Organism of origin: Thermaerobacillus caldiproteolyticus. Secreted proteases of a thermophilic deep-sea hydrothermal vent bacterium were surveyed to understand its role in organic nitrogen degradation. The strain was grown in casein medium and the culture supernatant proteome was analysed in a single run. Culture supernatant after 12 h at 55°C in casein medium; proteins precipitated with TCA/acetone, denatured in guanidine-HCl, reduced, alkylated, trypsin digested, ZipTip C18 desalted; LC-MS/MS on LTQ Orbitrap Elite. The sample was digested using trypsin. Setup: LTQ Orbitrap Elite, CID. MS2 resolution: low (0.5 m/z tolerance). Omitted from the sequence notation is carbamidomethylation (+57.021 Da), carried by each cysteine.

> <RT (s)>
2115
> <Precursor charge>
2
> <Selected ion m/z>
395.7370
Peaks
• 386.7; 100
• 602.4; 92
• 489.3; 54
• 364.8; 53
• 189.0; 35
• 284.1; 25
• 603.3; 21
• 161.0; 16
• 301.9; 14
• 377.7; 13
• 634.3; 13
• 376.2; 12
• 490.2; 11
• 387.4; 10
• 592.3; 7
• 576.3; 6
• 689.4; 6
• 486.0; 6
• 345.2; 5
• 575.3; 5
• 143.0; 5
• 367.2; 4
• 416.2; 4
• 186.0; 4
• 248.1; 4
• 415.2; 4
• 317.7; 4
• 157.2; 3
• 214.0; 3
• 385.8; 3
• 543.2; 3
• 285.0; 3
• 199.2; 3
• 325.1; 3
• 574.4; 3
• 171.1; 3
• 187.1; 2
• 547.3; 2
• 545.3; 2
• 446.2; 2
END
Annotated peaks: 248.1 = y2 | 376.2 = y3 | 489.3 = y4 | 602.4 = y5 | 301.9 = y5++ | 689.4 = y6 | 345.2 = y6++ | 189.0 = b2 | 415.2 = b4 | 543.2 = b5 | 171.1 = b2-H2O | 284.1 = b3-H2O | 161.0 = a2 | 386.7 = precursor-H2O++ | 490.2 = y4 isotope | 603.3 = y5 isotope
Top hit: TSILQTK
Posterior probability: 99%
PTMs: none | Molecular formula: C34H63N9O12 | Precursor mass error: -0.2 ppm | Bond coverage: 5 of 6 | Organism: Thermaerobacillus caldiproteolyticus | Residues the ladder does not order: T6-K7